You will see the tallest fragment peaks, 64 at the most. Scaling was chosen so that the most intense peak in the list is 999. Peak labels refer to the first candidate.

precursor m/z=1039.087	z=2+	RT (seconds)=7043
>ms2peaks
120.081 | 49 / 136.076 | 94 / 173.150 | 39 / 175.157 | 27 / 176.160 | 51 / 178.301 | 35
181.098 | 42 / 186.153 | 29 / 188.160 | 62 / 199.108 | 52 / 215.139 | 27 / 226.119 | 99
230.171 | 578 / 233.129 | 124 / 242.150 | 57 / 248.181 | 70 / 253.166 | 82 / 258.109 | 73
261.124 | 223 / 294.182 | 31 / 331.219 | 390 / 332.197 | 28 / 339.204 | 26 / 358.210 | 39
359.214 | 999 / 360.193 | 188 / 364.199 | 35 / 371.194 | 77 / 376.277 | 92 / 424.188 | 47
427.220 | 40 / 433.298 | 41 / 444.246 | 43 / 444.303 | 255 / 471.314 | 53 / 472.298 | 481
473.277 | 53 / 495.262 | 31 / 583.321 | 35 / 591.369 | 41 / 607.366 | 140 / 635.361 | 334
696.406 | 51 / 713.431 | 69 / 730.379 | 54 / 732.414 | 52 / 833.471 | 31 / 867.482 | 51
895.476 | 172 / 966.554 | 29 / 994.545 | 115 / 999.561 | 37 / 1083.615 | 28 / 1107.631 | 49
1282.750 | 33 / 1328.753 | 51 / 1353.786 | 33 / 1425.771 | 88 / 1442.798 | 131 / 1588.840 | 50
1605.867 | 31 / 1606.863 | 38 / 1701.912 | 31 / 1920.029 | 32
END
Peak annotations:
Y immonium	136.076
int. PT-H2O	181.098
int. PT	199.108
int. TL	215.139
tag ion	230.171
int. YP-CO	233.129
int. IQ	242.150
int. QE	258.109
int. YP	261.124
a1	331.219
b1	359.214
int. PYV	360.193
int. IQE	371.194
int. YPY	424.188
y4-NH3	427.220
y4	444.246
a2	444.303
b2	472.298
int. PYVI	473.277
y5-NH3	583.321
a3	607.366
b3	635.361
y6-NH3	696.406
y6	713.431
int. PYVIQE	730.379
b4	732.414
a5	867.482
b5	895.476
a6	966.554
b6	994.545
y9	1083.615
b7	1107.631
y12-NH3	1425.771
y12	1442.798
y13-NH3	1588.840
y13	1605.867
y13 isotope	1606.863
y14-NH3	1701.912
Best match: [TMT6plex]-EIYPYVIQELRPTLN
Conf.: 99%
Competing matches: -
Modifications: a TMT 6/10/11-plex tag on the N-terminus
Molecular formula: C94[13C]4H154N21[15N]O27
Matched intensity: 82%
Backbone bonds with an ion: 9 of 14
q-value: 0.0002
Protein's organism: Mus musculus
Observed mass: 2076.159 Da
Peptide ends: one end was not made by the enzyme

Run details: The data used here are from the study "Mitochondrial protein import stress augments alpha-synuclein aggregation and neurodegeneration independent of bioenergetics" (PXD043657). The specimen is from Mus musculus. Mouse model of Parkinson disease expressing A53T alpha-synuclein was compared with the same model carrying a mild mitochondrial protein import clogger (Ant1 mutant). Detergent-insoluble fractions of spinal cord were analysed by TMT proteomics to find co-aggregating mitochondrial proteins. Recorded for this sample: material: spinal cord, Triton X-100 insoluble fraction; extract: 0.5% Triton X-100 insoluble fraction. Protease used: trypsin. Mass spectrometer: Orbitrap Fusion Lumos.